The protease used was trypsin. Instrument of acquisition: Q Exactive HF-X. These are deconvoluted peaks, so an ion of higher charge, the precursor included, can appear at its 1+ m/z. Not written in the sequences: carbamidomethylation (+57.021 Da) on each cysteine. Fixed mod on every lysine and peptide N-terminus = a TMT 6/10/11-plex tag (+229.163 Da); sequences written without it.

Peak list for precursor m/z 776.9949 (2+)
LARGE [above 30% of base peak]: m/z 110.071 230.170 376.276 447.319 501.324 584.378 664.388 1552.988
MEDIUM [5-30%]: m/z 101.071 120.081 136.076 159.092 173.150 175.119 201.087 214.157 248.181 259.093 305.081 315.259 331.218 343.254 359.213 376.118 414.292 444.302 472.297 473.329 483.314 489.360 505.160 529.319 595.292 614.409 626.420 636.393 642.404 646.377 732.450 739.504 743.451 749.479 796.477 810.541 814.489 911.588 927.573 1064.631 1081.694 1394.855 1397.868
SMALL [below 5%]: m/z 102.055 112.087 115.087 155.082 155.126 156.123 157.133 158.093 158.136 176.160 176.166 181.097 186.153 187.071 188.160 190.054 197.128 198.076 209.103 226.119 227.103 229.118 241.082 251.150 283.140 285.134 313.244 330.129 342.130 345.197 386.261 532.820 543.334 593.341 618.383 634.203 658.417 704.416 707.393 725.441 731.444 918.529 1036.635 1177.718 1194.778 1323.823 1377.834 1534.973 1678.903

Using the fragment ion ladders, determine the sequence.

The 2+ precursor at m/z 776.9949 corresponds to a neutral mass of 1551.975 Da.

Stepping through the y ions from the C-terminus, beginning from water plus a proton (19.018):
y1 376.276: +357.258 = K(+229.16)
y2 489.360: +113.084 = L/I
y3 626.420: +137.060 = H
y4 739.504: +113.084 = L/I
y5 810.541: +71.037 = A
y6 911.588: +101.047 = T
y8 1081.694: +170.106 = a gap (could be A + V, or G + L/I, in either order)
y9 1194.778: +113.084 = L/I
Difference between MH+ and the last y ion: 358.20 = E with the terminal +229.16

b series, N-terminal end first, starting from the mass of a proton (1.007):
b1 359.213: +358.206 = E with the terminal +229.16
b2 472.297: +113.084 = L/I
b3 529.319: +57.022 = G
b4 642.404: +113.085 = L/I
b5 743.451: +101.047 = T
b6 814.489: +71.038 = A
b7 927.573: +113.084 = L/I
b8 1064.631: +137.058 = H
b9 1177.718: +113.087 = L/I
MH+ - H2O - last b ion: 357.25 = K(+229.16)

Sequence matched: ELGITALHIK (theoretical mass 1551.975 Da). The ladders do not distinguish L from I.

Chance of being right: 99%
Assigned peaks:
- 1552.988: parent
- 230.170: tag ion
- 376.276: y1
- 110.071: immonium H
- 501.324: a3
- 626.420: y3
- 359.213: b1
- 489.360: y2
- 927.573: b7
- 814.489: b6
- 529.319: b3
- 1064.631: b8
- 642.404: b4
- 472.297: b2
- 331.218: a1
- 743.451: b5
- 911.588: y6
- 739.504: y4
- 1081.694: y8
- 614.409: a4
- 796.477: b6-H2O
- 810.541: y5
- 444.302: a2
- 1036.635: a8
- 1194.778: y9
- 532.820: b8^2
- 102.055: immonium E
- 1177.718: b9
- 725.441: b5-H2O